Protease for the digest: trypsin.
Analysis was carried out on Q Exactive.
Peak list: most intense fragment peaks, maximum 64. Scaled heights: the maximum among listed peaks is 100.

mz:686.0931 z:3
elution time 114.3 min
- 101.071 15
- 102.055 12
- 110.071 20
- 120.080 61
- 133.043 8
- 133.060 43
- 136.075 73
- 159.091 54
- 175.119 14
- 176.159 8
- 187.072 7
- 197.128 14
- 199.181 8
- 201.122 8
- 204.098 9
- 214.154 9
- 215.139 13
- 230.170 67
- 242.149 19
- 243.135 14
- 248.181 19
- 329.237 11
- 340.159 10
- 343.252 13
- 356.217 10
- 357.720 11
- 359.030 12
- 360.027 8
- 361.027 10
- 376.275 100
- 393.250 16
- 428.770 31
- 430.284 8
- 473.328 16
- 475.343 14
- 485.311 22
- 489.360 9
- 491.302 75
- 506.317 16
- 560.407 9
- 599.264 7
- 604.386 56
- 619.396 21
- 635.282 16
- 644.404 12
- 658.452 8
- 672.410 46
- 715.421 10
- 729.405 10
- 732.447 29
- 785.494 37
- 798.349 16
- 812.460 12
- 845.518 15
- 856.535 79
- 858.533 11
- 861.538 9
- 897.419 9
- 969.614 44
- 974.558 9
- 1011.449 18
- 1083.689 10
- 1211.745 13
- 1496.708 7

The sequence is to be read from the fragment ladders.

Neutral mass 2055.257 Da (precursor m/z 686.0931, 3+).

Start at 19.018 (water plus a proton) and follow the y series from the C-terminus:
y1 376.275: +357.257 = K(+229.16)
y2 491.302: +115.027 = D
y3 604.386: +113.084 = L/I
y4 732.447: +128.061 = Q
y5 845.518: +113.071 = L/I
y6 974.558: +129.040 = E
MH+ exceeds the last y ion by 1081.71, corresponding to an open gap

Reading from the N-terminal end, the b series starts at a proton (1.007):
b1 343.252: +342.245 = L/I with the terminal +229.16
b2 430.284: +87.032 = S
b4 672.410: +242.126 = maybe E + L/I; order not shown
b5 785.494: +113.084 = L/I
b6 856.535: +71.041 = A
b7 969.614: +113.079 = L/I
b9 1211.745: +242.131 = maybe E + L/I; order not shown

Joining the ladders at b 969.614 and y 974.558: 113.10 = L/I

These singly charged ions give only part of the sequence: [TMT6plex]-LS[242.126 Da]LALLELQLDK[TMT6plex]. L stands for leucine or isoleucine, which have the same mass.

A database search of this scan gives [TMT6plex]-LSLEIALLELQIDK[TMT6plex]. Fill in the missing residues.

242.126: LE, 242.127 by calculation
Total: 2055.260 Da calculated, 2055.257 Da from the precursor.

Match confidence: near certain, 99%
Ion assignments: 376.275 (y1); 856.535 (b6); 491.302 (y2); 230.170 (cleaved tag); 604.386 (y3); 672.410 (b4); 969.614 (b7); 785.494 (b5); 732.447 (y4); 101.071 (imm Q); 845.518 (y5); 343.252 (b1); 1211.745 (b9); 102.055 (imm E); 357.720 (y4-H2O++); 715.421 (y4-NH3); 356.217 (int. LEI); 974.558 (y6); 430.284 (b2)